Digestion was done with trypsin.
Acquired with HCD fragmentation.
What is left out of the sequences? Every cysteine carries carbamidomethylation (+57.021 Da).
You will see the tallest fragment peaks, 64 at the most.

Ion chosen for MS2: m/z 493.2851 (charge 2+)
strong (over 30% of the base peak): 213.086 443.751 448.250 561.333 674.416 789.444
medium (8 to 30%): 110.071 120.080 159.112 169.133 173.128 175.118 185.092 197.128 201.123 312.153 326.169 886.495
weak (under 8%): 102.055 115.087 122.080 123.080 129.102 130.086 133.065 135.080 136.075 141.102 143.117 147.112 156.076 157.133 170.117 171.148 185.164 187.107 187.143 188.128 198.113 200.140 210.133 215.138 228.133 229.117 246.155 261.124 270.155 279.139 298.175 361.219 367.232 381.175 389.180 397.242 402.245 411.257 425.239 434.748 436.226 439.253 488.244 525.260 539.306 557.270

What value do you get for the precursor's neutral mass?
Subtract 1.00728 from the m/z and multiply the result by 2: 984.556 Da.

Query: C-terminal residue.
That is arginine (R).

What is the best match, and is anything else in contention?
* VPDILSSVR: firm

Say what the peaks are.
SV-28 internal (159.11), a2 (169.13), LS-28 internal (173.13), y1 (175.12), PD-28 internal (185.09), SV internal (187.11), b2 (197.13), LS internal (201.12), PD internal (213.09), DI internal (229.12), b3 (312.15), PDI internal (326.17), y3 (361.22), a4 (397.24), b4 (425.24), y8-18^2+ (434.75), PDIL internal (439.25), y8^2+ (443.75), y4 (448.25), y5 (561.33), y6 (674.42), y7 (789.44), y8 (886.50)

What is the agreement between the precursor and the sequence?
theoretical_mz=493.2875; error=-4.8 ppm.

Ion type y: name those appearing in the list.
y1, y3, y4, y5, y6, y7 and y8.

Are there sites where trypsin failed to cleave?
Count: 0.